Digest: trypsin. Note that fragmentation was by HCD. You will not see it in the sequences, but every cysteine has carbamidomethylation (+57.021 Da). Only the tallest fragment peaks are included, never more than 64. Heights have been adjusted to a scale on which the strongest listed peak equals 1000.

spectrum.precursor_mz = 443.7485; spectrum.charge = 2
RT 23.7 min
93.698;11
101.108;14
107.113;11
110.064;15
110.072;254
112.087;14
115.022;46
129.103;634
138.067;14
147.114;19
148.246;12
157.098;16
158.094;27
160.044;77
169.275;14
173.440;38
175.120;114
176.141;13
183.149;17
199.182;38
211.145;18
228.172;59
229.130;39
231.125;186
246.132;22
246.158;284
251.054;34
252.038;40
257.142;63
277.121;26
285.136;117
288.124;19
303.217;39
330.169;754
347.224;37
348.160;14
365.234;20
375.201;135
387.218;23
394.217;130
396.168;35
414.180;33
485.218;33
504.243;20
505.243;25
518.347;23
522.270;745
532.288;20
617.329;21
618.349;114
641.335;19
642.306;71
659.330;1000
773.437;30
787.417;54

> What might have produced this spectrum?
#1 VKHFEAR [99%]

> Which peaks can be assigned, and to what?
175.120 → y1
246.158 → y2
375.201 → y3
522.270 → y4
659.330 → y5
330.169 → y5 2+
394.217 → y6 2+
228.172 → b2
365.234 → b3
158.094 → y1-NH3
229.130 → y2-NH3
505.243 → y4-NH3
642.306 → y5-NH3
211.145 → b2-NH3
347.224 → b3-H2O
257.142 → internal HF-CO
277.121 → internal FE
285.136 → internal HF
348.160 → internal FEA
396.168 → internal HFE-H2O
414.180 → internal HFE
485.218 → internal HFEA
101.108 → immonium K
110.072 → immonium H
112.087 → immonium R-NH3

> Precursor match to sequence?
The calculated m/z equals 443.7483; accordingly, the error equals +0.4 ppm.

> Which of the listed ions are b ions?
b2 and b3.